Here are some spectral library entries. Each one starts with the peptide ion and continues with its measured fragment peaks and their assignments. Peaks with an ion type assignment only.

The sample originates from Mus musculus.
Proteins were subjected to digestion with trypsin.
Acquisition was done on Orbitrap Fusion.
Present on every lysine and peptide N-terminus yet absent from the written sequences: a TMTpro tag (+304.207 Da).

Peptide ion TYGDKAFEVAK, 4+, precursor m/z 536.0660
120.081/91 imm(F)
136.076/15 imm(Y)
277.119/13 int(FE)
305.215/34 tag ion
406.264/32 b1
451.321/73 y1
522.359/80 y2
569.328/9 b2
578.336/9 b5-H2O(2+)
587.344/100 b5(2+)
621.427/26 y3
622.862/88 b6(2+)
696.397/10 b7(2+)
741.376/23 b4
760.920/19 b8(2+)
Match confidence: firm

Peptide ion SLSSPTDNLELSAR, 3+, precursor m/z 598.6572
158.093/25 y1-NH3
159.077/11 int(SA)
171.113/26 int(PT-CO)
175.119/52 y1
181.098/13 int(PT-H2O)
199.108/15 int(PT)
229.130/15 y2-NH3
243.134/13 int(LE)
246.157/9 y2
296.125/21 int(PTD-H2O)
305.216/14 tag ion
314.136/21 int(PTD)
316.162/23 y3-NH3
333.189/38 y3
392.248/90 b1
428.179/20 int(PTDN)
429.247/9 y4-NH3
446.273/76 y4
477.337/27 a2
487.321/9 b2-H2O
505.332/56 b2
557.305/15 y5-H2O
564.370/12 a3
574.354/40 b3-H2O
575.317/88 y5
592.364/94 b3
651.403/18 a4
661.386/59 b4-H2O
679.396/100 b4
688.401/32 y6
802.444/53 y7
917.471/38 y8
1018.518/45 y9
1115.573/10 y10
Match confidence: firm

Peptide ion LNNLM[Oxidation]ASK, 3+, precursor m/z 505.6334
219.081/7 int(M[Oxidation]A)
305.215/20 tag ion
418.300/29 b1
451.321/21 y1
532.343/36 b2
538.353/36 y2
609.391/35 y3
618.392/13 a3
646.386/100 b3
692.429/12 y4-CH4SO
759.470/14 b4
Match confidence: firm

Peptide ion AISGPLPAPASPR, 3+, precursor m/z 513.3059
141.103/19 int(PA-CO)
155.082/2 int(GP)
169.098/14 int(PA)
175.119/3 y1
238.119/2 int(PAS-H2O)
255.146/14 y2-NH3
256.130/9 int(PAS)
264.151/21 y5(2+)
266.151/1 int(PAP)
272.173/6 y2
305.215/3 tag ion
337.188/2 int(PAPA)
342.178/6 y3-NH3
348.196/2 y7(2+)
348.258/7 a1
359.205/6 y3
376.253/39 b1
412.232/1 y4-H2O
424.220/4 int(PAPAS)
430.242/12 y4
461.342/3 a2
489.337/20 b2
510.269/6 y5-NH3
527.295/55 y5
548.375/2 a3
558.358/7 b3-H2O
576.369/18 b3
581.305/1 y6-NH3
598.332/12 y6
605.396/3 a4
615.380/17 b4-H2O
633.390/100 b4
677.374/3 y7-H2O
678.359/3 y7-NH3
695.385/92 y7
730.443/3 b5
808.469/4 y8
815.532/8 a6
825.519/1 b6-H2O
843.528/7 b6
Match confidence: firm